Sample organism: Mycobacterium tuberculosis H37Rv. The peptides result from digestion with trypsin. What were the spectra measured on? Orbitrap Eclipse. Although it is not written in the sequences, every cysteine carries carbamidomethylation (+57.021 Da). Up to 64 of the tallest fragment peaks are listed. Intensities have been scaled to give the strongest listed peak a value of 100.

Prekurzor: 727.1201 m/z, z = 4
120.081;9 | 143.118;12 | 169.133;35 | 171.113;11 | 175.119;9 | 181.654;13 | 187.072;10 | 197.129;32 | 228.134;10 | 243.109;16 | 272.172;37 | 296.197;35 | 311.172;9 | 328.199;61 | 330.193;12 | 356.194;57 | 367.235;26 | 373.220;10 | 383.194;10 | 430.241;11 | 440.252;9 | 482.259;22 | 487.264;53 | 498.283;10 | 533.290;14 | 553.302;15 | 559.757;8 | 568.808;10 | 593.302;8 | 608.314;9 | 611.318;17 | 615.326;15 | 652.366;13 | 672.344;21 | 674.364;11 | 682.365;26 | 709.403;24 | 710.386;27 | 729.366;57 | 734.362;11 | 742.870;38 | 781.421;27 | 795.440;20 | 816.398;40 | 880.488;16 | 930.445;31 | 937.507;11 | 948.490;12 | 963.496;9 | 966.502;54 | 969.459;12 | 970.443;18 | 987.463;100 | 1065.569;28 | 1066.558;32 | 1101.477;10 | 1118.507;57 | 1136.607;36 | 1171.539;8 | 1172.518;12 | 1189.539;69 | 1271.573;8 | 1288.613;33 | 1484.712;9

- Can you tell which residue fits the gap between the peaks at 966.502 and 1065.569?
  Gap: 99.067 | Match: valine (V) | Residue mass: 99.068

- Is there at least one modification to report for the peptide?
  No, none.

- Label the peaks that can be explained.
  175.12 (y1), 272.17 (y2), 373.22 (y3), 430.24 (y4), 487.26 (y5), 615.33 (y6), 672.34 (y7), 729.37 (y8), 816.40 (y9), 930.45 (y10), 987.46 (y11), 1118.51 (y12), 559.76 (y12++), 1189.54 (y13), 1288.61 (y14), 742.87 (y16++), 243.11 (b4), 356.19 (b5), 611.32 (b8), 795.44 (b10), 966.50 (b13), 1065.57 (b14), 1136.61 (b15), 969.46 (y11-H2O), 970.44 (y11-NH3), 1101.48 (y12-NH3), 1171.54 (y13-H2O), 1172.52 (y13-NH3), 1271.57 (y14-NH3), 734.36 (y16-NH3++), 593.30 (b8-H2O), 948.49 (b13-H2O), 328.20 (a5), 143.12 (GL-CO internal), 169.13 (PV-CO internal), 171.11 (GL internal), 187.07 (GE internal), 197.13 (PV internal), 228.13 (GGL internal), 296.20 (PVV internal), 367.24 (PVVA internal), 383.19 (VGEP internal), 440.25 (PSAAI internal)

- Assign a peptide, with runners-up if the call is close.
  GAGGLPSAAIGGGVAVGEPVVAMGNSGGQGGTPR
Match confidence: very high, 99%
Other possibilities: none

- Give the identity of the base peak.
  The ion observed at m/z 987.463 is y11. It represents the last 11 residues (GNSGGQGGTPR), charge 1+.

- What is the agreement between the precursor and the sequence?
  The calculated m/z equals 727.1201; accordingly, the error equals 0.0 ppm.

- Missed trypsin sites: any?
  No site was missed.